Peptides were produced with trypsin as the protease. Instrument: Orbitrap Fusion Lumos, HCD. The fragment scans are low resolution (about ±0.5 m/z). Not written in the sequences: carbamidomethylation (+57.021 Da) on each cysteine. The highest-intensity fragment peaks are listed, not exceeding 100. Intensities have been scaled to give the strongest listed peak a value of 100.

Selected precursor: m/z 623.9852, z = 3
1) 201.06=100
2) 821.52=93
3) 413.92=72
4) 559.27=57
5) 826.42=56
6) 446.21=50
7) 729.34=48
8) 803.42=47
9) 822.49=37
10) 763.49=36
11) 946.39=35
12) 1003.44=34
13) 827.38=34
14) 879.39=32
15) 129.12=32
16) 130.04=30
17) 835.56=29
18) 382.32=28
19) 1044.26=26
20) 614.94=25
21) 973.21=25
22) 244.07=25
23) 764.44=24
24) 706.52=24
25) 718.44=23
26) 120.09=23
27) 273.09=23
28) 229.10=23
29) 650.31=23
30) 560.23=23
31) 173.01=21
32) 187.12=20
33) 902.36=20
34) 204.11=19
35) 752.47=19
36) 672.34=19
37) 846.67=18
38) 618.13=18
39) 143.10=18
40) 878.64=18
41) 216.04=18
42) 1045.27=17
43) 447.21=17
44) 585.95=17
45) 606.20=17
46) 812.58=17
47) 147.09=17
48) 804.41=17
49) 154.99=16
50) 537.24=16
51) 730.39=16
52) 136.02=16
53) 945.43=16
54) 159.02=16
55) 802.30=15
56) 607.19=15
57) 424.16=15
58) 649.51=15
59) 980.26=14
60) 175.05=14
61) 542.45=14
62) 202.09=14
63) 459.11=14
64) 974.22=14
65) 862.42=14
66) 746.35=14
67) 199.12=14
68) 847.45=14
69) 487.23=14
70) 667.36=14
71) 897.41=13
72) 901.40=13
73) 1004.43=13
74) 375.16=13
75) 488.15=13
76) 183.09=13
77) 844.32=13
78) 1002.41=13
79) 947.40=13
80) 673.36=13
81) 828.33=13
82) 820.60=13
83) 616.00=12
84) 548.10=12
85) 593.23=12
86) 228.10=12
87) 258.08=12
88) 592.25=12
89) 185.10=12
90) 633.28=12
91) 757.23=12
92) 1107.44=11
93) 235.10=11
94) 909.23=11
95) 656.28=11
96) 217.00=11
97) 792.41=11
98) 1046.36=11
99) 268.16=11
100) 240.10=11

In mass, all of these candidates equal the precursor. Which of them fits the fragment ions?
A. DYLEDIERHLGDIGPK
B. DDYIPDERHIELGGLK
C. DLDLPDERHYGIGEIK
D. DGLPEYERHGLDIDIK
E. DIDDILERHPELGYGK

Select E (DIDDILERHPELGYGK).

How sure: almost certain, 99%
Ions assigned: y(1) (147.09) | y(2) (204.11) | y(4) (424.16) | y(5) (537.24) | y(7) (763.49) | y(10) 2+ (593.23) | y(12) 2+ (706.52) | y(14) 2+ (821.52) | b(2) (229.10) | b(4) (459.11) | b(9) (1107.44) | b(13) 2+ (752.47) | b(15) 2+ (862.42) | y(1)-H2O (129.12) | a(2) (201.06) | b(11) 2+ or b(6)-H2O (667.36) | parent-H2O 3+ (618.13) | imm(Y) (136.02)